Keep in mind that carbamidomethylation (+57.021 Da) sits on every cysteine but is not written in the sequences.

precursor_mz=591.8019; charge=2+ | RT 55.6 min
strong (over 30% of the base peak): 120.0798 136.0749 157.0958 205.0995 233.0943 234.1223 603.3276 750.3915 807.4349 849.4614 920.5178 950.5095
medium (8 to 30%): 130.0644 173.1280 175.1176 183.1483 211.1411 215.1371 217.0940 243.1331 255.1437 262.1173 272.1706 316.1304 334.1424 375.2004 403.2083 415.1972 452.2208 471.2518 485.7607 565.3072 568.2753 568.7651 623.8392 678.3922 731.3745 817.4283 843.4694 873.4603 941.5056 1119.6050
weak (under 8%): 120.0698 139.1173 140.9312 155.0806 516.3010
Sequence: TMTVFSLMPR
Reliability: 0.99
PTMs: none | Molecular formula: C52H87N13O14S2 | Calculated mass: 1181.5937 Da | Precursor mass error: -3.8 ppm | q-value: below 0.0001 | Source protein: COP9 signalosome complex subunit 6 (csn-6, Q95PZ0) | Species: Caenorhabditis elegans | Observed mass: 1181.589 Da | Residues the ladder does not order: T1-M2
Assigned peaks:
120.0798 imm F
175.1176 y1
205.0995 a2
233.0943 b2
255.1437 y2-NH3
272.1706 y2
316.1304 b3-H2O
334.1424 b3
403.2083 y3
415.1972 b4-H2O
516.3010 y4
603.3276 y5
750.3915 y6
849.4614 y7
950.5095 y8

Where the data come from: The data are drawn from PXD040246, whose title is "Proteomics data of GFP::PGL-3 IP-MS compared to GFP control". Sample species: Caenorhabditis elegans. The sample: material: embryos; treatment: heat stress (26 °C); extract: GFP-Trap immunoprecipitation. Digestion: trypsin. Fragmentation was carried out by HCD, with Orbitrap Exploris 480 as the instrument.